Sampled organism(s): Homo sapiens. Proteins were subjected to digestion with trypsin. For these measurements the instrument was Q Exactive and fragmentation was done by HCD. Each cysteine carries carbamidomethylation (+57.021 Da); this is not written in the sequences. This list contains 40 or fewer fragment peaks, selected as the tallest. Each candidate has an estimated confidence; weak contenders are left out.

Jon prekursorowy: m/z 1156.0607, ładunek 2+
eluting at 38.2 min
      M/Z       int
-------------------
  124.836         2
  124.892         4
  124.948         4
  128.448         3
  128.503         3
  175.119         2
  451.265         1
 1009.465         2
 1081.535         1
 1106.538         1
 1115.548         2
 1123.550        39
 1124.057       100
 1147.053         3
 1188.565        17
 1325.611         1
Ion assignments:
y1+ 175.119
y3+ 451.265
y7-NH3+ 1009.465
y8+ 1123.550
precursor-CH4SO++ 1124.057
precursor-H2O++ 1147.053
b11+ 1188.565
y10+ 1325.611
Rank 1: IREGM[Oxidation]AALQSDPW[Trp->Kynurenin]QQELYR (0.35); something unlisted (0.65)